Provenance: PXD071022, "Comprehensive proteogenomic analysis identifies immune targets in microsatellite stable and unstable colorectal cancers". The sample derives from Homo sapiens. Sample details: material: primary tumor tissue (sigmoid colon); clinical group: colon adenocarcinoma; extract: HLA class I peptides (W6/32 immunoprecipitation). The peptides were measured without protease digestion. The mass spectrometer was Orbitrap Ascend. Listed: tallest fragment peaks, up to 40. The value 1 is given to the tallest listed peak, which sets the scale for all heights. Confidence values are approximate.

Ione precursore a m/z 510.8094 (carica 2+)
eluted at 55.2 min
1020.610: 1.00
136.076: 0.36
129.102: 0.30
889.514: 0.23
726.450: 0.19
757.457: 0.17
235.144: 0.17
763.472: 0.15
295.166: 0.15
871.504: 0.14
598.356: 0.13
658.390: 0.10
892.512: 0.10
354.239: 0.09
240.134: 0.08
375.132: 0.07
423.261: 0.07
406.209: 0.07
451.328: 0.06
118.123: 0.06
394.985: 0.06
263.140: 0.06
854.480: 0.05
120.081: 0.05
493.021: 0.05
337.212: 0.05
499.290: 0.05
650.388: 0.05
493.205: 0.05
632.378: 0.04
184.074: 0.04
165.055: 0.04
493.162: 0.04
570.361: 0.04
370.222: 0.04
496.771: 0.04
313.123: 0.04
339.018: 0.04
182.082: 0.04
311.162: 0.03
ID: KEIGAVKYL
Certainty: 0.99
Mods: none | Bond coverage: 7 of 8 | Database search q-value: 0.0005 | Protein: Ras-related C3 botulinum toxin substrate 1 (RAC1, P63000) | Precursor neutral mass: 1019.604 Da | Residues the ladder does not order: G4-A5
Labelled peaks:
* 295.17 = y2 +YL
* 423.26 = y3 +K
* 650.39 = y6 +GAV
* 763.47 = y7 +I
* 892.51 = y8 +E
* 499.29 = b5
* 598.36 = b6 +V
* 726.45 = b7 +K
* 889.51 = b8 +Y
* 240.13 = b2-H2O
* 871.50 = b8-H2O
* 570.36 = a6
* 1020.61 = prec
* 136.08 = immonium Y